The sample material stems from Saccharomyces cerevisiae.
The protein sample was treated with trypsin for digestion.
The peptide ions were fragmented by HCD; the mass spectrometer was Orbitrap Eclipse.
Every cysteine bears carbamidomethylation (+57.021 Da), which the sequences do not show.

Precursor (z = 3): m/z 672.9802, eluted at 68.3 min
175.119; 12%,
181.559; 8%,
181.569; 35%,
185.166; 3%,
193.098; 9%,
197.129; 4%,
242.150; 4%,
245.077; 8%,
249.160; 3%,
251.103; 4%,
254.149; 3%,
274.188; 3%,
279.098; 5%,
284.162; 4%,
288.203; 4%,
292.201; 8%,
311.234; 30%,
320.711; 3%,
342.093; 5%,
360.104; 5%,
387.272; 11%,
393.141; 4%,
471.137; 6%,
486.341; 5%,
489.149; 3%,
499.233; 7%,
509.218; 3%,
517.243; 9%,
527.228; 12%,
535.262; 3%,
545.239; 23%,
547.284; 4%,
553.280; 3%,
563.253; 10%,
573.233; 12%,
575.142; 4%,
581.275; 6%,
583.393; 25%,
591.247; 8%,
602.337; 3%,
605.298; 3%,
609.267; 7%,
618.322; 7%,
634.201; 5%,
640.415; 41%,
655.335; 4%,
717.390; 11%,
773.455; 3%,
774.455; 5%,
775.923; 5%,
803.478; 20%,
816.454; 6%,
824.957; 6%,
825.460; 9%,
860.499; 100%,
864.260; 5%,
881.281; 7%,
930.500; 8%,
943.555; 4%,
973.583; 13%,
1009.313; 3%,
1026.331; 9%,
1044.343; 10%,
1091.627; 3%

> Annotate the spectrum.
y1 +R: 175.12
y2 +V: 274.19
y3 +L: 387.27
y4 +V: 486.34
y5 +P: 583.39
y5^2+: 292.20
y6 +G: 640.42
y6^2+: 320.71
y7 +Y: 803.48
y8 +G: 860.50
y9 +I: 973.58
y14^3+: 553.28
b2 +ED: 245.08
b3 +D: 360.10
b4 +E: 489.15
b7 +YDN: 881.28
b8 +Y: 1044.34
b3-18: 342.09
b4-18: 471.14
b5-18: 634.20
b7-17: 864.26
b8-18: 1026.33
int. PV: 197.13
int. YD-28: 251.10
int. GPV: 254.15
int. YD: 279.10
int. YDN: 393.14

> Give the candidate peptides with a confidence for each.
EDDEYDNYIGYGPVLVR
Confidence in the match: 99%
Other candidates: none in contention